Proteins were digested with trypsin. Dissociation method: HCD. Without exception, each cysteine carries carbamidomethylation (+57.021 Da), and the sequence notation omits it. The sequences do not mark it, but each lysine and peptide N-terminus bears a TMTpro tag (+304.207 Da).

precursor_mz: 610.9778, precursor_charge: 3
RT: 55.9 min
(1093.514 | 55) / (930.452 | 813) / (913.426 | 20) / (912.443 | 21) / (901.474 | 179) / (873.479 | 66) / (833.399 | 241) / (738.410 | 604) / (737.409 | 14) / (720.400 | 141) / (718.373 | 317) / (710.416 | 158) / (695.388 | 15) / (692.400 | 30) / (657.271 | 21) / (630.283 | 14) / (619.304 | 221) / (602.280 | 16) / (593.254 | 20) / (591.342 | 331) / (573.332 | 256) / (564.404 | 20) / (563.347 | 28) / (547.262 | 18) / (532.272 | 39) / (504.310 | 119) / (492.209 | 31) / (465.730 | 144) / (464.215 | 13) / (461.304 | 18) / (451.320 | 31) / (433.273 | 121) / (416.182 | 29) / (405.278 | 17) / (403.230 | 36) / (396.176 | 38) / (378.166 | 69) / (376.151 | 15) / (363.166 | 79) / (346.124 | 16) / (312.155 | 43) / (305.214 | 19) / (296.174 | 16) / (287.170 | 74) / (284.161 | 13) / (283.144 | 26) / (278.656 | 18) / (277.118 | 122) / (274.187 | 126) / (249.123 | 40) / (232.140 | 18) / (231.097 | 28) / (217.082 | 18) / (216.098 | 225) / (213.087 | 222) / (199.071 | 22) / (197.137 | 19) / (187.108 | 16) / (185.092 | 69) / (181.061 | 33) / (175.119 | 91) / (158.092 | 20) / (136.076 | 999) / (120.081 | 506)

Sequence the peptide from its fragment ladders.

Neutral precursor mass: 1829.912 Da, from m/z 610.9778 at charge 3+.

y ions in order from the C-terminus, measured from water plus a proton (19.018):
y1 175.119: +156.101 = R
y2 274.187: +99.068 = V
y3 403.230: +129.043 = E
y4 532.272: +129.042 = E
y5 619.304: +87.032 = S
y6 718.373: +99.069 = V
y7 833.399: +115.026 = D
y8 930.452: +97.053 = P
y9 1093.514: +163.062 = Y
Interval from the last y ion to the full peptide (MH+): 737.40 = a gap that this step does not resolve

The b ions, taken from the N-terminus, build up from a proton (1.007):
b1 433.273: +432.266 = Q with the terminal +304.21
b2 504.310: +71.037 = A
b3 591.342: +87.032 = S
b4 738.410: +147.068 = F
b5 901.474: +163.064 = Y

The spectrum matches QASFYPDVSEEVR, whose calculated mass is 1829.912 Da.

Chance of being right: 99%
Marked peaks: 175.119 -> y1, 274.187 -> y2, 403.230 -> y3, 532.272 -> y4, 619.304 -> y5, 718.373 -> y6, 833.399 -> y7, 930.452 -> y8, 465.730 -> y8++, 1093.514 -> y9, 547.262 -> y9++, 433.273 -> b1, 504.310 -> b2, 591.342 -> b3, 738.410 -> b4, 901.474 -> b5, 158.092 -> y1-NH3, 602.280 -> y5-NH3, 912.443 -> y8-H2O, 913.426 -> y8-NH3, 573.332 -> b3-H2O, 720.400 -> b4-H2O, 405.278 -> a1, 563.347 -> a3, 710.416 -> a4, 873.479 -> a5, 185.092 -> int PD-CO, 187.108 -> int VS, 199.071 -> int SE-H2O, 213.087 -> int PD, 217.082 -> int SE, 312.155 -> int PDV, 346.124 -> int SEE, 376.151 -> int YPD, 657.271 -> int PDVSEE, 120.081 -> immonium F, 136.076 -> immonium Y, 305.214 -> tag ion